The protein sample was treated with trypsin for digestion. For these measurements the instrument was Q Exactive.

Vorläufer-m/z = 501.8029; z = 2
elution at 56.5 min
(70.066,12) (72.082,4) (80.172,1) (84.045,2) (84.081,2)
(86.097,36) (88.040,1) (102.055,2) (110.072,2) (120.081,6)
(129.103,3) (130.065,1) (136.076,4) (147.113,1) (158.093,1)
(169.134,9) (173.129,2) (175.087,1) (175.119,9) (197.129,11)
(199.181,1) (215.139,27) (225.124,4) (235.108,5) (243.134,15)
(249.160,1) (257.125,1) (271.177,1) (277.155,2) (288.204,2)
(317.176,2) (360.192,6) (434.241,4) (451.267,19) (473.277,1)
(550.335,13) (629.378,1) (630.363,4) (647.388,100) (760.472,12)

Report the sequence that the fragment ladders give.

Precursor (2+) at m/z 501.8029: neutral mass 1001.591 Da.

y ladder, read from the C-terminal end, beginning with water plus a proton (19.018):
y1 175.119: +156.101 = R
y2 288.204: +113.085 = L/I
y3 451.267: +163.063 = Y
y4 550.335: +99.068 = V
y5 647.388: +97.053 = P
y6 760.472: +113.084 = L/I
Taking the last y ion from MH+ leaves 242.13 = a gap (could be E + L/I, or K + N, in either order)

Result: [gap 242.13]LPVYLR, incomplete where a mass is shown. L is written for L/I.

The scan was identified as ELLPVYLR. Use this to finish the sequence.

242.13: EL, 242.127 by calculation
Calculated mass 1001.591 Da; observed 1001.591 Da.

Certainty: confident
Annotation: 70.066 imm(P), 72.082 imm(V), 84.045 imm(E-H2O), 86.097 imm(L/I), 102.055 a1, 136.076 imm(Y), 158.093 y1-NH3, 169.134 int PV-CO, 175.119 y1, 197.129 int PV, 215.139 a2, 225.124 b2-H2O, 243.134 b2, 249.160 int YL-CO, 271.177 y2-NH3, 277.155 int YL, 288.204 y2, 360.192 int PVY, 434.241 y3-NH3, 451.267 y3, 473.277 int LPVY, 550.335 y4, 630.363 y5-NH3, 647.388 y5, 760.472 y6